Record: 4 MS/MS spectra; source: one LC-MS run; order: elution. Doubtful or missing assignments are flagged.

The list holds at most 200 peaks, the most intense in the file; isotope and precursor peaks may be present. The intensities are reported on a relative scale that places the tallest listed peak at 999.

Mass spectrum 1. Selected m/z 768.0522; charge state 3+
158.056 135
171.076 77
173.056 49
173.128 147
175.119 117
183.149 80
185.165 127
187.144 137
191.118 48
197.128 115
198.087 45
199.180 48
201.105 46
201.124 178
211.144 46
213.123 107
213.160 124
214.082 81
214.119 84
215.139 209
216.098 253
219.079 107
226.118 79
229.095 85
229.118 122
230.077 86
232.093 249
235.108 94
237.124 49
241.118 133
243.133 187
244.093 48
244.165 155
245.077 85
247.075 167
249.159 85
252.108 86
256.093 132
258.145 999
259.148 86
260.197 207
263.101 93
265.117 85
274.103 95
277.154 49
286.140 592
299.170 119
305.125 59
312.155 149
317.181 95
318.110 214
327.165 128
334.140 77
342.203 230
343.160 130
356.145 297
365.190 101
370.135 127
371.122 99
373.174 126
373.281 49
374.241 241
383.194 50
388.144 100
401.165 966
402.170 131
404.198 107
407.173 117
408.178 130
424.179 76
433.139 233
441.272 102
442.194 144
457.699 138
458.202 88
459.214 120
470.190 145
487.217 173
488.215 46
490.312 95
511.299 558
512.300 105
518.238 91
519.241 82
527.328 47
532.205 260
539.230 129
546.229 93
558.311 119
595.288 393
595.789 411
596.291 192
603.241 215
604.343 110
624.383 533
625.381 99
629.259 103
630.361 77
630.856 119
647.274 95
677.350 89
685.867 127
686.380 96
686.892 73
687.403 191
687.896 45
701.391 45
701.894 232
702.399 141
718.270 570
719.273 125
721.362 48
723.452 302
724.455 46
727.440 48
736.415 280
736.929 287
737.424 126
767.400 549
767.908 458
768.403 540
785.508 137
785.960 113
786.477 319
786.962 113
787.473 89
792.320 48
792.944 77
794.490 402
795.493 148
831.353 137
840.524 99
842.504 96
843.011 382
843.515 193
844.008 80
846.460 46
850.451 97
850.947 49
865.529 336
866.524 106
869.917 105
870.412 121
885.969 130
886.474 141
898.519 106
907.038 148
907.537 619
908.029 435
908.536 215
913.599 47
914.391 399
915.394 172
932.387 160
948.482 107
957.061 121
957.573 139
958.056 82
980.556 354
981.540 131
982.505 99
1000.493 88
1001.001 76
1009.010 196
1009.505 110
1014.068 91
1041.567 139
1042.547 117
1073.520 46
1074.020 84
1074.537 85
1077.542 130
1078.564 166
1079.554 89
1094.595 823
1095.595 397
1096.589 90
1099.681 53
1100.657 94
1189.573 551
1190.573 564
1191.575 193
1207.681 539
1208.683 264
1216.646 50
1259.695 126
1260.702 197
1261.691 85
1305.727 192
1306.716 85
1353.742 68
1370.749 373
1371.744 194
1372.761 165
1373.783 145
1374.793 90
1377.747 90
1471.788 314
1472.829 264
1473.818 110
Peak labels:
- y2 +LK, 260.197
- y3 +N, 374.241
- y4 +H, 511.299
- y5 +L, 624.383
- y6 +V, 723.452
- y7 +A, 794.490
- y8 +A, 865.529
- y9 +D, 980.556
- y10 +N, 1094.595
- y11 +L, 1207.681
- y11^2+, 604.343
- y12 +Y, 1370.749
- y12^2+, 685.867
- y13 +T, 1471.788
- y14^2+ +L, 792.944
- y15^2+ +D, 850.451
- y16^2+ +A, 885.969
- y18^2+ +DM, 1009.010
- y19^2+ +E, 1073.520
- b2 +[Carbamidomethyl]-VE, 286.140
- b3 +D, 401.165
- b4 +M, 532.205
- b5 +A, 603.241
- b6 +D, 718.270
- b7 +L, 831.353
- b8 +T, 932.387
- y12-NH3, 1353.742
- y12-NH3^2+, 677.350
- y18-NH3^2+, 1000.493
- b8-H2O, 914.391
- a2, 258.145
- a3, 373.174
- internal VL-CO, 185.165
- internal LT-CO, 187.144
- internal LT-H2O, 197.128
- internal DL-CO, 201.124
- internal VL, 213.160
- internal LT, 215.139
- internal DM-CO, 219.079
- internal DL, 229.118
- internal ND, 230.077
- internal TY-CO, 237.124
- internal ED, 245.077
- internal DM, 247.075
- internal YL-CO, 249.159
- internal HN, 252.108
- internal TY, 265.117
- internal YL, 277.154
- internal DMA, 318.110
- internal LND, 343.160
- internal DMAD, 433.139
- a2 isotope, 259.148
- b3 isotope, 402.170
- y4 isotope, 512.300
- y5 isotope, 625.381
- b6 isotope, 719.273
- y6 isotope, 724.455
- y7 isotope, 795.493
- y15^2+ isotope, 850.947
- y16^2+ isotope, 886.474
- b8-H2O isotope, 915.394
- y18-NH3^2+ isotope, 1001.001
- y18^2+ isotope, 1009.505
- y19^2+ isotope, 1074.020
- y10 isotope, 1095.595
- y10 2nd isotope, 1096.589
- y11 isotope, 1208.683
- y12 isotope, 1371.744
Best hit: [Carbamidomethyl]-VEDMADLTYLNDAAVLHNLK
Conf.: about even
Runners-up: VE[Carbamidomethyl]DMADLTYLNDAAVLHNLK [less likely]

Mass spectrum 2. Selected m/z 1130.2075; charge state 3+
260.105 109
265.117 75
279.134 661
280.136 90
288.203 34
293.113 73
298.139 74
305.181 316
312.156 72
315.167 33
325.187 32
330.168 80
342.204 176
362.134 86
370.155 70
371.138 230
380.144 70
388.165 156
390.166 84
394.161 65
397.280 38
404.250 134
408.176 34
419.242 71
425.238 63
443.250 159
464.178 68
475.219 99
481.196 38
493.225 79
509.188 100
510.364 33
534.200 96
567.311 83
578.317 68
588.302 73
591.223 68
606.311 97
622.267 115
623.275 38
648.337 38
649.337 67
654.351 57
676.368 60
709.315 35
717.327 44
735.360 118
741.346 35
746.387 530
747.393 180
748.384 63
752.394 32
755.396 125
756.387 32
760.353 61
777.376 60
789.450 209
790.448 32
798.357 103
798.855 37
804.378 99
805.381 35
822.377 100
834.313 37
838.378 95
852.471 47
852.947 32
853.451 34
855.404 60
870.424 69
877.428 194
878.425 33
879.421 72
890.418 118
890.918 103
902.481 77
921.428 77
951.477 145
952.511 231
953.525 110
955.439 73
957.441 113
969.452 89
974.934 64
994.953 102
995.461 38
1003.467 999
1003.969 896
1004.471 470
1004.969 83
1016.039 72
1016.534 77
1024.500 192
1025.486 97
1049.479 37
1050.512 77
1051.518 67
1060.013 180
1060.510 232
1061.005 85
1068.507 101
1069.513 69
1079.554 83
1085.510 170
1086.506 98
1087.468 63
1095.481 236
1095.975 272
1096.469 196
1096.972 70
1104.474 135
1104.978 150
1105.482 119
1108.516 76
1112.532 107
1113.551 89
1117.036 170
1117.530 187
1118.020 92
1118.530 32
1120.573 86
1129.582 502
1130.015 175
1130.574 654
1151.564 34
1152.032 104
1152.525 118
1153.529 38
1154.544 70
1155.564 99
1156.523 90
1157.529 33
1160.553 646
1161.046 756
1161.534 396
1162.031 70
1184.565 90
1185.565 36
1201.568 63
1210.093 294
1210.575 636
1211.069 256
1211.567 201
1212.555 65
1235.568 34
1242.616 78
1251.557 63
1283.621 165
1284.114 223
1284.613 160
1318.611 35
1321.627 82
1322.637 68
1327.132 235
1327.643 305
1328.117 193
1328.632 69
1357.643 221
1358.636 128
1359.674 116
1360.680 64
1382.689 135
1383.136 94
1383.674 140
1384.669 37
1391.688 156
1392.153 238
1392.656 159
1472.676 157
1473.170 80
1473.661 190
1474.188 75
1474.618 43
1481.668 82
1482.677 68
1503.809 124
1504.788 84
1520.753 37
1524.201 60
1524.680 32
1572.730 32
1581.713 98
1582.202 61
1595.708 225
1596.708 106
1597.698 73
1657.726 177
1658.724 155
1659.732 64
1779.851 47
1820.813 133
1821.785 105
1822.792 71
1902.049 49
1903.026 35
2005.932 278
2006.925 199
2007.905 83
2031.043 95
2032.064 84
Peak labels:
- y3 +TGK, 305.181
- y4 +V, 404.250
- y5 +Y, 567.311
- y6 +S, 654.351
- y7 +T, 755.396
- y8 +D, 870.424
- y9 +S, 957.441
- y10 +Q, 1085.510
- y11 +V, 1184.565
- y12 +H, 1321.627
- y13 +C[Carbamidomethyl], 1481.668
- y13^2+, 741.346
- y14 +N, 1595.708
- y14^2+, 798.357
- y16 +AI, 1779.851
- y16^2+, 890.418
- y18 +PE, 2005.932
- y18^2+, 1003.467
- y19^2+ +L, 1060.013
- y20^2+ +N, 1117.036
- y21^2+ +S, 1160.553
- y22^2+ +V, 1210.093
- y23^2+ +F, 1283.621
- y24^2+ +S, 1327.132
- b3 +ILD, 342.204
- b4 +T, 443.250
- b5 +Y, 606.311
- b6 +E, 735.360
- b7 +S, 822.377
- b8 +F, 969.452
- b9 +V, 1068.507
- b10 +S, 1155.564
- b12 +NL, 1382.689
- b20^2+, 1152.032
- y18-NH3^2+, 994.953
- y20-NH3^2+, 1108.516
- y21-H2O^2+, 1151.564
- y22-NH3^2+, 1201.568
- y24-NH3^2+, 1318.611
- y25-NH3^2+, 1383.136
- y28-NH3^2+, 1572.730
- b4-H2O, 425.238
- b5-H2O, 588.302
- b7-H2O, 804.378
- b9-H2O, 1050.512
- a5, 578.317
- internal TY, 265.117
- internal YE, 293.113
- internal PEA, 298.139
- internal LDT-H2O, 312.156
- internal SNL, 315.167
- internal NLP, 325.187
- internal LDT, 330.168
- internal DTY-H2O, 362.134
- internal DTY, 380.144
- internal INC[Carbamidomethyl], 388.165
- internal TYE, 394.161
- internal TYES, 481.196
- internal LDTY, 493.225
- internal DTYE, 509.188
- y14^2+ isotope, 798.855
- b7-H2O isotope, 805.381
- y16^2+ isotope, 890.918
- y18-NH3^2+ isotope, 995.461
- y18^2+ isotope, 1003.969
- y18^2+ 2nd isotope, 1004.471
- y18^2+ 3rd isotope, 1004.969
- b9-H2O isotope, 1051.518
- y19^2+ isotope, 1060.510
- y19^2+ 2nd isotope, 1061.005
- b9 isotope, 1069.513
- y10 isotope, 1086.506
- y20^2+ isotope, 1117.530
- b20^2+ isotope, 1152.525
- y21^2+ isotope, 1161.046
- y11 isotope, 1185.565
- y23^2+ isotope, 1284.114
- y23^2+ 2nd isotope, 1284.613
- y12 isotope, 1322.637
- y24^2+ isotope, 1327.643
- y13 isotope, 1482.677
- y14 isotope, 1596.708
- y14 2nd isotope, 1597.698
- y18 isotope, 2006.925
Best hit: ILDTYESFVSNLPEAINC[Carbamidomethyl]HVQSDTSYVTGK via the M+1 peak
Conf.: almost certain
Elemental formula: C148H227N37O52S
Calculated mass: 3386.5977 Da
Explained intensity: 47%
Backbone bonds with an ion: 23 of 29
From protein: Presequence protease, mitochondrial (PSYICH_LOCUS6277, A0A9P0CNM9)

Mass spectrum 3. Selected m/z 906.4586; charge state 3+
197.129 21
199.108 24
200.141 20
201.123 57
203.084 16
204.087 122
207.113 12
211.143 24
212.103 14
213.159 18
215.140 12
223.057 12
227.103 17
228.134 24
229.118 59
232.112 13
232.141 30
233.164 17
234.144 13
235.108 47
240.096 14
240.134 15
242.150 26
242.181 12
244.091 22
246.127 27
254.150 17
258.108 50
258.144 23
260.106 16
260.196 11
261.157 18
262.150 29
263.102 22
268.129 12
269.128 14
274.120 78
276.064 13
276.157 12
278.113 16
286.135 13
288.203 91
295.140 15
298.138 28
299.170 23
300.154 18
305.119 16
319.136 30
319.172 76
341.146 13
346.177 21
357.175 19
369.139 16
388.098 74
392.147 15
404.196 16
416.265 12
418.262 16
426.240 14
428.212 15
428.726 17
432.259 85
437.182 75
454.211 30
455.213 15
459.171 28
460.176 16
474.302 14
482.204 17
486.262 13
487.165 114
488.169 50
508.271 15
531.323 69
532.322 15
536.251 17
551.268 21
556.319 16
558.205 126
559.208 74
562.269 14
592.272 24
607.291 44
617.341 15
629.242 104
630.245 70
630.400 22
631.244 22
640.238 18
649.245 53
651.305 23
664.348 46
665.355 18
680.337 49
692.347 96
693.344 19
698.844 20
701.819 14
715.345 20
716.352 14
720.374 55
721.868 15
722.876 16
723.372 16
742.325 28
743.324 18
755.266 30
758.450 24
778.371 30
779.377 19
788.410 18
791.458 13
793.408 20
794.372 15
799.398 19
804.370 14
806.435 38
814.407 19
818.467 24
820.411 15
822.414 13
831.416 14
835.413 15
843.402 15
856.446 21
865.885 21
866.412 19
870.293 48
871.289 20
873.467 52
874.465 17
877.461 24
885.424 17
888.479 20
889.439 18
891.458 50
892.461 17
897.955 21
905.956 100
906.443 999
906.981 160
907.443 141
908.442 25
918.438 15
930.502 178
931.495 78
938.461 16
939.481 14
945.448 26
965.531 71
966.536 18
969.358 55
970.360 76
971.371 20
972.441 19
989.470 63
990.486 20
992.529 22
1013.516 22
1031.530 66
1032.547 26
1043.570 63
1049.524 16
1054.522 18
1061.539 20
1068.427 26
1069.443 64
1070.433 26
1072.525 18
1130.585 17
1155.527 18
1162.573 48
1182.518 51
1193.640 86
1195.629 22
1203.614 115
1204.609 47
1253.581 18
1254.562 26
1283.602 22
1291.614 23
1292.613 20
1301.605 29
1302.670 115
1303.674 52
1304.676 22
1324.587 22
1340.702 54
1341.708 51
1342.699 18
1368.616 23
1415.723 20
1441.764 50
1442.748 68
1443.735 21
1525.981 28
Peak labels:
- y2 +GR, 232.141
- y3 +S, 319.172
- y4 +L, 432.259
- y5 +V, 531.323
- y6 +V, 630.400
- y7 +Q, 758.450
- y8 +D, 873.467
- y9 +G, 930.502
- y10 +L, 1043.570
- y11 +C[Carbamidomethyl], 1203.614
- y12 +V, 1302.670
- y19^2+, 1013.516
- b3 +FGN, 319.136
- b4 +Y, 482.204
- b6 +PL, 692.347
- b8 +PE, 918.438
- b9 +A, 989.470
- y8-NH3, 856.446
- y8-NH3^2+, 428.726
- y17-H2O^2+, 891.458
- y20-NH3^2+, 1061.539
- b9-NH3, 972.441
- a4, 454.211
- a6, 664.348
- internal LSG-H2O, 240.134
- internal LSG, 258.144
- internal PEA, 298.138
- a4 isotope, 455.213
- y5 isotope, 532.322
- a6 isotope, 665.355
- b6 isotope, 693.344
- y8 isotope, 874.465
- y11 isotope, 1204.609
- y12 isotope, 1303.674
- y12 2nd isotope, 1304.676
Best hit: FGNYPLPEAPN[Deamidated]TIVC[Carbamidomethyl]LGDQVVLSGR
Conf.: about even
Runners-up: FGNYPLPEAPNTIVC[Carbamidomethyl]LGDQVVLSGR via the M+1 peak [less likely]
From protein: Filamin (PSYICH_LOCUS5503, A0A9P0CTB2)

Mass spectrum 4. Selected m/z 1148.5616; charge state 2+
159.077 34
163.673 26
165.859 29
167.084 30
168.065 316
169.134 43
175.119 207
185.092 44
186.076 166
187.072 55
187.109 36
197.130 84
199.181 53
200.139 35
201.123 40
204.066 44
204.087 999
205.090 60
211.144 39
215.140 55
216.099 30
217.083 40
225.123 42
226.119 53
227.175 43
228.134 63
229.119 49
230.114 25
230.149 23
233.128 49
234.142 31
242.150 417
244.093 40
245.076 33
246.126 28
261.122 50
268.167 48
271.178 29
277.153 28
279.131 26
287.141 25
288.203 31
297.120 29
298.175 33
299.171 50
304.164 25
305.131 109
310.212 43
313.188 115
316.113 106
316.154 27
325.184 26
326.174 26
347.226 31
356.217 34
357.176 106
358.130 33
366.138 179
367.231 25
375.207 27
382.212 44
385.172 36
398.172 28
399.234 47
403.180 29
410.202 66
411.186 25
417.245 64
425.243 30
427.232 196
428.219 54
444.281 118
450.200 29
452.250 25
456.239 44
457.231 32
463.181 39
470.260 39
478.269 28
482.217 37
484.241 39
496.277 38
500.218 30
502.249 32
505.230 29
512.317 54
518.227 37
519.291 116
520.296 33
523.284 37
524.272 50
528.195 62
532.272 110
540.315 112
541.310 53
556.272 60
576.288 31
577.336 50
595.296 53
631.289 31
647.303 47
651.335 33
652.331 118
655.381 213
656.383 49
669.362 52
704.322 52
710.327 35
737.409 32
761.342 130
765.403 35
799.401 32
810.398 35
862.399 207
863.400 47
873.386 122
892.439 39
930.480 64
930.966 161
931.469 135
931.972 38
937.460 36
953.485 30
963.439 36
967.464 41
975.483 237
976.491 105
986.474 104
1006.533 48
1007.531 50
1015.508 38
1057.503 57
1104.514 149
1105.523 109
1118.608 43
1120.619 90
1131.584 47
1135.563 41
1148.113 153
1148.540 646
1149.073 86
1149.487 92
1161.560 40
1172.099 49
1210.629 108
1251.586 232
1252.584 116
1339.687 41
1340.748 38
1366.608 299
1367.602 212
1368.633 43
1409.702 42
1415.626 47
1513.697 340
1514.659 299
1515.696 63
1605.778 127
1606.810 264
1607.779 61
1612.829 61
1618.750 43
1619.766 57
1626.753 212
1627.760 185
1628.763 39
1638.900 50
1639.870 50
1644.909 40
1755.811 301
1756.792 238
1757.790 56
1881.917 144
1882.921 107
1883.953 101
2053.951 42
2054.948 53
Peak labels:
- y1 +R, 175.119
- y2 +E, 304.164
- y3 +L, 417.245
- y4 +D, 532.272
- y5 +D, 647.303
- y6 +N, 761.342
- y7 +T, 862.399
- y8 +L, 975.483
- y9 +E, 1104.514
- y10 +F, 1251.586
- y11 +D, 1366.608
- y12 +F, 1513.697
- y13 +L, 1626.753
- y14 +E, 1755.811
- y17 +ANI, 2053.951
- b2 +IQ, 242.150
- b3 +A, 313.188
- b4 +N, 427.232
- b5 +I, 540.315
- b6 +E, 669.362
- y3-H2O, 399.234
- b2-NH3, 225.123
- b4-NH3, 410.202
- b5-NH3, 523.284
- b6-H2O, 651.335
- b6-NH3, 652.331
- b7-NH3, 765.403
- a5, 512.317
- internal ANI, 299.171
- internal IEL, 356.217
- internal NIE, 357.176
- internal NIEL, 470.260
- internal ELFD, 505.230
- y7 isotope, 863.400
- y8 isotope, 976.491
- y9 isotope, 1105.523
- y10 isotope, 1252.584
- y11 isotope, 1367.602
- y13 isotope, 1627.760
- y13 2nd isotope, 1628.763
- y17 isotope, 2054.948
Best hit: IQANIELFDFELTNDDLER via the M+1 peak
Conf.: almost certain
Elemental formula: C101H155N25O36
Calculated mass: 2294.1067 Da
Explained intensity: 34%
Backbone bonds with an ion: 17 of 18
From protein: NADP-dependent oxidoreductase domain-containing protein (PSYICH_LOCUS10768, A0A9P0D1Q9)

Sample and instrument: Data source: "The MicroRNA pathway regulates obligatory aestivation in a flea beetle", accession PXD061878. The sample derives from Psylliodes chrysocephalus. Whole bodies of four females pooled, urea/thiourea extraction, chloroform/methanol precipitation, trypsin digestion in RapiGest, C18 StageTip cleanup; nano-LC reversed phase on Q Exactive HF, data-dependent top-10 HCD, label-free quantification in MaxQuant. Sample conditions: material: whole body, adult females (pool of 4). Digestion enzyme: trypsin. The data were collected using HCD fragmentation.